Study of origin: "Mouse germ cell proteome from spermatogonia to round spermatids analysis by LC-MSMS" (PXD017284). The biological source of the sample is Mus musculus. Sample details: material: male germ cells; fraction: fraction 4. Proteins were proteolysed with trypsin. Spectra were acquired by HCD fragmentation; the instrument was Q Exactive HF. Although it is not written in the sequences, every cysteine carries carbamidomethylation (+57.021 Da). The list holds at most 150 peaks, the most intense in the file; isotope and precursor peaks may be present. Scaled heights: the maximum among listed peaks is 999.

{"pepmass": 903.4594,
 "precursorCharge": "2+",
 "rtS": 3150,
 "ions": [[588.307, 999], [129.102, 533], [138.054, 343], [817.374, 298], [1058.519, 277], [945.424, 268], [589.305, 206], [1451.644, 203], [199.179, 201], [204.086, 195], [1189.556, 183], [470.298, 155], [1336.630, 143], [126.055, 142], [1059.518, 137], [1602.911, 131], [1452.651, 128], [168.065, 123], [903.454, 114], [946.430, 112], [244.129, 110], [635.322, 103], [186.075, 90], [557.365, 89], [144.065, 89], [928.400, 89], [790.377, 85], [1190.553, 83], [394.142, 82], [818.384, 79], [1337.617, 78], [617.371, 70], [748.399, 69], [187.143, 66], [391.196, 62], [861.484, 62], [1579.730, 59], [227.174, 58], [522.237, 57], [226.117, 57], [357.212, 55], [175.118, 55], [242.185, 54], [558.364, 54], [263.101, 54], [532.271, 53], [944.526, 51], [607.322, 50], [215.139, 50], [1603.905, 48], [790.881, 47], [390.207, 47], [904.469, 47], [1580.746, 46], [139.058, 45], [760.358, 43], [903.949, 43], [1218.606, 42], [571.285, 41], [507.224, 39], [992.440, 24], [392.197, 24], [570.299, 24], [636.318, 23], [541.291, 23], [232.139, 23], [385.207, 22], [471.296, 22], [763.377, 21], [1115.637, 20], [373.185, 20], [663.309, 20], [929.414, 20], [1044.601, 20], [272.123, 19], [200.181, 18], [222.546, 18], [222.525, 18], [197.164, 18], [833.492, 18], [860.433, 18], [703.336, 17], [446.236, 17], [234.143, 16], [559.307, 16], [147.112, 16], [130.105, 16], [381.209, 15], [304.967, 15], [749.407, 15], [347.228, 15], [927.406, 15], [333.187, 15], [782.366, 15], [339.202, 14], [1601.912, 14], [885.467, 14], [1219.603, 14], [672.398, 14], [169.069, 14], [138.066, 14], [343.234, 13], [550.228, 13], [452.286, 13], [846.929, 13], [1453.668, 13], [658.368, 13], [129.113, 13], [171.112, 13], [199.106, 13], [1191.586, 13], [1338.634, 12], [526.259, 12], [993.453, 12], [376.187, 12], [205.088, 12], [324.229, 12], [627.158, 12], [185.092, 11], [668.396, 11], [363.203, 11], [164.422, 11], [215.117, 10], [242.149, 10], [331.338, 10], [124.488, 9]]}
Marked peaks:
mz,ion
588.31,y6
817.37,y9
1058.52,y11
945.42,y10
1451.64,y14
199.18,a2
1189.56,y12
470.30,b4
1336.63,y13
1059.52,y11 isotope
1452.65,y14 isotope
903.45,parent++
946.43,y10 isotope
244.13,int(KD)
928.40,y10-NH3
790.38,y15++
1190.55,y12 isotope
394.14,int(DFM)
818.38,y9 isotope
617.37,b5
748.40,b6
391.20,int(KDF)
861.48,b7
1579.73,y15
227.17,b2
522.24,int(KDFM)
357.21,int(IKD)
175.12,y1
242.19,int(IK)
263.10,int(DF)
790.88,y15++ isotope
390.21,y4
1580.75,y15 isotope
760.36,y8
903.95,parent++ isotope
1218.61,b11
571.29,y6-NH3
507.22,int(DFMI)
392.20,int(FMI)
570.30,y6-H2O
232.14,y2
373.19,y4-NH3
200.18,a2 isotope
833.49,a7
703.34,y7
749.41,b6 isotope
927.41,y10-H2O
333.19,y3
1219.60,b11 isotope
452.29,b4-H2O
846.93,y16++
129.11,imm(R)
171.11,int(PT-CO)
199.11,int(PT)
215.12,y2-NH3
242.15,int(IQ)
Call: IIKDFMIQGGDPTGTGR
Certainty: confident
Next best: nothing close
PTMs: none
Formula: C78H128N22O25S
Precursor error: -5.5 ppm
Intensity explained: 60%
Cleavages seen: 15 of 16
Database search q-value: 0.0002
Measured neutral mass: 1804.904 Da
Stretches of unproven order: P12-T13